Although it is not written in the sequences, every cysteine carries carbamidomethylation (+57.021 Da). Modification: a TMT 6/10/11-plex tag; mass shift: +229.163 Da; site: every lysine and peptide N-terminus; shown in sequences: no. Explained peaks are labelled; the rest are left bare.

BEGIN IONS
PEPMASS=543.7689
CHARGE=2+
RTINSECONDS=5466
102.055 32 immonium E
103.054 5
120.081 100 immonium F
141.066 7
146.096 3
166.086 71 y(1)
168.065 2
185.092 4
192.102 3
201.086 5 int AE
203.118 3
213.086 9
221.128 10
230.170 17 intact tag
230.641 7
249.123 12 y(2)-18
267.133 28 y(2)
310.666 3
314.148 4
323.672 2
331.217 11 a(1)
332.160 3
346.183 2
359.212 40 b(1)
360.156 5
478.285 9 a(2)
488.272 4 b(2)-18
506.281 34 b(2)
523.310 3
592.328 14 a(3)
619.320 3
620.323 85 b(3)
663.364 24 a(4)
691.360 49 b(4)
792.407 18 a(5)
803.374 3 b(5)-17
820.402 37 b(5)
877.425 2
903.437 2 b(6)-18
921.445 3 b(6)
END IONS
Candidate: EFNAETF (confident, 99%)
Mods: only the fixed ones; Theoretical neutral mass: 1085.5232 Da; Precursor mass error: +0.0 ppm; Cleavages seen: 6 of 6; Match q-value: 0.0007; Precursor neutral mass: 1085.523 Da

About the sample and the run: Taxon: Canis lupus familiaris. Sample conditions: material: cerebrospinal fluid. Proteolysis was carried out with trypsin. Instrument for these spectra: Q Exactive Plus.